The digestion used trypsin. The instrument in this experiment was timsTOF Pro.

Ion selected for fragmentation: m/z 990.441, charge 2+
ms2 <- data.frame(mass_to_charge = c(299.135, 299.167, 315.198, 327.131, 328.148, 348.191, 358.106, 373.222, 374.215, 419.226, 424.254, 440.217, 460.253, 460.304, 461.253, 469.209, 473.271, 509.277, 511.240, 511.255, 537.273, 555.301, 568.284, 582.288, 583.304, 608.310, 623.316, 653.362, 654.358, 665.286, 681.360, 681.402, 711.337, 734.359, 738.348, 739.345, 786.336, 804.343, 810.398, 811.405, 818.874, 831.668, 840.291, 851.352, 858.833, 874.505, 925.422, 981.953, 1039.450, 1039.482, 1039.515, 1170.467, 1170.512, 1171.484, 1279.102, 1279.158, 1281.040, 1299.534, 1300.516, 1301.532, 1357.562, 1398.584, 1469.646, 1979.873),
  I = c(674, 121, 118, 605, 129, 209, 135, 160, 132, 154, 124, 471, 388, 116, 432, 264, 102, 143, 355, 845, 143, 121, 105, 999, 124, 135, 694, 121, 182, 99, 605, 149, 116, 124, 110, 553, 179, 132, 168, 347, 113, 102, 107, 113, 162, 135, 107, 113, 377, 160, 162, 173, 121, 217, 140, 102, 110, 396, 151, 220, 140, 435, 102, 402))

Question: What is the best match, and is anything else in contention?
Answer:
1. YYIAAVEMDWDYSPTR 99%

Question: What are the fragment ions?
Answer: a(2) at 299.135; b(2) at 327.131; internal YIA at 348.191; y(3) at 373.222; internal YIAA at 419.226; b(3) at 440.217; y(4) at 460.253; b(4) at 511.255; b(5) at 582.288; y(5) at 623.316; a(6) at 653.362; b(6) at 681.360; y(6) at 738.348; b(7) at 810.398; y(14)-NH3^2+ at 818.874; y(8) at 1039.450; y(9) at 1170.467; y(10) at 1299.534; b(11) at 1357.562; y(11) at 1398.584; y(12) at 1469.646; prec at 1979.873

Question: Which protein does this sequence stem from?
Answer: ferroxidase (cp, A0A6P6J1W4, Carassius auratus), residues 747 to 762 (not unique: other genes encoding it, 14).